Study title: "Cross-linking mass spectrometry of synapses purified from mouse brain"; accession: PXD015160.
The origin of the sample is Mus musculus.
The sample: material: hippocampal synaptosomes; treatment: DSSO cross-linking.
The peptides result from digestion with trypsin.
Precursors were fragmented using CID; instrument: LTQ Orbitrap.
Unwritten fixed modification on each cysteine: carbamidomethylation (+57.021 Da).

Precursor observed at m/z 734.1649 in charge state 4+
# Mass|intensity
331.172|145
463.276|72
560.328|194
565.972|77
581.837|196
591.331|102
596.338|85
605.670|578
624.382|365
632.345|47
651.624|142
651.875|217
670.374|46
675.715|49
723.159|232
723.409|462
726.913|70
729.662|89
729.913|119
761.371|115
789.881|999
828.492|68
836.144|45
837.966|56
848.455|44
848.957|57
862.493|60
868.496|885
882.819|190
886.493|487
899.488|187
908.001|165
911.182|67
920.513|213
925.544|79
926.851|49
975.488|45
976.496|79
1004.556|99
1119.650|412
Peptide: SSRPPGLLTPRPPSGSARPPPPVTTAALR (fairly high)
Modified residues: none | Molecular formula: C129H217N41O37 | Theoretical neutral mass: 2932.6359 Da | Error: -1.8 ppm | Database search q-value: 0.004 | Taxon: Mus musculus | Precursor neutral mass: 2932.630 Da | Cleavage: one end was not made by the enzyme
Fragment annotation:
m/z 331.172: b_3
m/z 463.276: y_9++
m/z 560.328: y_11++
m/z 581.837: b_11++
m/z 591.331: y_18+++
m/z 605.670: b_18+++
m/z 651.624: y_26++++
m/z 651.875: y_26++++ iso1
m/z 670.374: b_20+++
m/z 675.715: y_20+++
m/z 729.662: parent-H2O++++
m/z 729.913: parent-NH3++++
m/z 828.492: y_8
m/z 836.144: y_25+++
m/z 837.966: y_17++
m/z 868.496: y_26+++
m/z 882.819: b_27+++
m/z 886.493: y_18++
m/z 899.488: b_18-NH3++
m/z 908.001: b_18++
m/z 920.513: b_28+++
m/z 925.544: y_9
m/z 1004.556: y_20-NH3++
m/z 1119.650: y_11